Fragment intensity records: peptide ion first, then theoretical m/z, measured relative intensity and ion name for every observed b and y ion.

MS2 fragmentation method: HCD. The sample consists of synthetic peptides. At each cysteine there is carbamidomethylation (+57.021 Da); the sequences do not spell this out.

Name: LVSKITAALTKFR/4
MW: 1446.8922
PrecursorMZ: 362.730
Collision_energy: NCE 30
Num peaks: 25
175.119 18 y1
213.160 10 b2
225.645 3 y3(2+)
271.189 1 b5(2+)
276.169 14 y4(2+)
322.187 40 y2
332.711 15 y5(2+)
368.229 26 y6(2+)
383.577 13 y10(3+)
403.748 31 y7(2+)
412.587 29 y11(3+)
428.287 5 b4
445.610 12 y12(3+)
450.282 47 y3
454.272 67 y8(2+)
510.814 52 y9(2+)
551.330 100 y4
574.861 15 y10(2+)
618.377 19 y11(2+)
664.414 38 y5
735.451 38 y6
784.493 2 b8
806.488 36 y7
907.536 39 y8
1020.620 10 y9

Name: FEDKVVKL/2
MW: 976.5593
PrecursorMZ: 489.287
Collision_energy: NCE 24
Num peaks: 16
132.102 19 y1
260.197 45 y2
277.118 66 b2
351.231 17 y6(2+)
359.265 11 y3
392.145 14 b3
415.753 11 y7(2+)
423.740 93 b7(2+)
458.334 10 y4
520.240 12 b4
586.429 16 y5
619.309 28 b5
701.456 80 y6
718.377 100 b6
830.498 19 y7
846.472 17 b7

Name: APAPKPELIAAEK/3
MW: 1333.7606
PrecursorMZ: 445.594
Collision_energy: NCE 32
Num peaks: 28
147.113 28 y1
169.097 93 b2
209.618 1 y4(2+)
240.134 14 b3
266.160 4 y5(2+)
276.155 13 y2
337.187 2 b4
347.193 19 y3
402.734 5 b8(2+)
418.230 53 y4
435.750 31 y8(2+)
459.276 6 b9(2+)
465.282 1 b5
494.795 2 b10(2+)
499.798 27 y9(2+)
531.314 22 y5
548.324 56 y10(2+)
583.843 51 y11(2+)
632.369 14 y12(2+)
644.398 11 y6
691.377 3 b7
773.440 5 y7
804.461 7 b8
870.493 100 y8
917.545 2 b9
988.583 2 b10
998.588 6 y9
1095.641 5 y10

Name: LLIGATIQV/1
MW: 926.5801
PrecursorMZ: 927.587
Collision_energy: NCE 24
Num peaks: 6
246.145 10 y2
359.229 8 y3
468.318 5 b5
569.366 100 b6
682.450 87 b7
810.508 32 b8

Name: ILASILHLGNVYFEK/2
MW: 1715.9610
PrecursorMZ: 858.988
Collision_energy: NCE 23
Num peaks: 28
147.113 34 y1
227.175 24 b2
276.155 36 y2
298.213 17 b3
385.245 26 b4
423.224 40 y3
498.329 48 b5
586.287 37 y4
611.413 26 b6
666.869 19 y11(2+)
685.356 7 y5
710.385 48 y12(2+)
745.904 77 y13(2+)
748.472 58 b7
799.398 30 y6
802.446 24 y14(2+)
856.420 100 y7
861.556 85 b8
918.577 6 b9
969.504 65 y8
1106.563 98 y9
1131.688 33 b11
1219.647 85 y10
1294.752 29 b12
1332.731 8 y11
1441.820 8 b13
1490.800 15 y13
1570.863 8 b14

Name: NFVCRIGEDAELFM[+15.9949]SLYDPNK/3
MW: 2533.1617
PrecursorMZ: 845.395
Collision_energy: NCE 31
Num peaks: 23
147.113 14 y1
261.156 12 y2
262.119 23 b2
358.208 100 y3
361.187 11 b3
473.235 23 y4
492.229 4 y8(2+)
546.251 4 b9(2+)
636.299 31 y5
646.290 19 b11(2+)
677.319 5 b5
702.832 8 b12(2+)
749.383 19 y6
790.403 10 b6
836.415 42 y7
847.424 5 b7
976.467 5 b8
983.450 20 y8
1031.474 10 b17(2+)
1091.494 9 b9
1130.519 20 y9
1291.574 24 b11
1404.658 16 b12

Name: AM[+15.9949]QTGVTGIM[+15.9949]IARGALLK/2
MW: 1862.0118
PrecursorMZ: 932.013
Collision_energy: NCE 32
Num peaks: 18
147.113 36 y1
219.080 46 b2
260.197 37 y2
347.138 16 b3
373.281 12 y3
448.186 11 b4
501.340 9 y5
604.276 13 b6
657.441 12 y6
708.424 12 y14(2+)
728.478 29 y7
758.948 12 y15(2+)
822.977 33 y16(2+)
988.597 34 y9
1158.703 45 y11
1259.750 100 y12
1415.840 53 y14
1516.888 38 y15

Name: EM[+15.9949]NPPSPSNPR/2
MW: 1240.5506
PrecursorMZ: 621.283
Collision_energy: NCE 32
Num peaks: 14
272.172 11 y2
277.085 21 b2
285.653 2 y5(2+)
377.696 13 y7(2+)
386.215 3 y3
391.128 11 b3
426.222 100 y8(2+)
473.247 3 y4
483.244 3 y9(2+)
570.299 49 y5
657.331 13 y6
754.384 78 y7
851.437 83 y8
965.480 32 y9

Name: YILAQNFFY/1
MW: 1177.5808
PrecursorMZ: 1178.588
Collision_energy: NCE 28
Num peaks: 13
182.081 2 y1
277.155 100 b2
329.150 47 y2
390.239 99 b3
461.276 55 b4
589.334 48 b5
703.377 48 b6
718.320 31 y5
789.357 12 y6
850.446 99 b7
902.441 18 y7
997.514 17 b8
1015.525 2 y8

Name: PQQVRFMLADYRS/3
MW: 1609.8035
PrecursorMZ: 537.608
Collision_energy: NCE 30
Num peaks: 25
106.050 2 y1
226.119 32 b2
262.151 1 y2
305.177 8 b5(2+)
306.143 2 y5(2+)
354.177 7 b3
378.711 11 b6(2+)
425.214 100 y3
444.231 12 b7(2+)
453.246 2 b4
500.773 7 b8(2+)
536.292 4 b9(2+)
540.241 9 y4
579.790 7 y9(2+)
593.805 23 b10(2+)
609.347 2 b5
611.278 18 y5
629.324 17 y10(2+)
693.353 90 y11(2+)
724.362 13 y6
753.388 1 b12(2+)
756.415 3 b6
757.383 81 y12(2+)
855.403 2 y7
887.456 5 b7

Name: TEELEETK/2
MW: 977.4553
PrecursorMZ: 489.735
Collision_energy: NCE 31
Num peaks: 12
147.113 10 y1
231.098 64 b2
248.160 37 y2
310.169 2 y5(2+)
360.140 16 b3
377.203 12 y3
473.224 5 b4
506.246 24 y4
602.267 3 b5
619.330 36 y5
748.372 100 y6
877.415 20 y7

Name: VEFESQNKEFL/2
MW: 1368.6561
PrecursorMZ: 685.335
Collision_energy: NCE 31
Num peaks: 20
132.102 17 y1
229.118 100 b2
279.170 27 y2
376.187 15 b3
481.733 2 b8(2+)
505.229 7 b4
536.308 13 y4
546.254 3 b9(2+)
592.261 1 b5
650.351 13 y5
720.320 4 b6
778.409 4 y6
834.363 4 b7
865.441 30 y7
962.458 5 b8
994.484 12 y8
1091.500 30 b9
1141.552 20 y9
1238.569 4 b10
1270.595 4 y10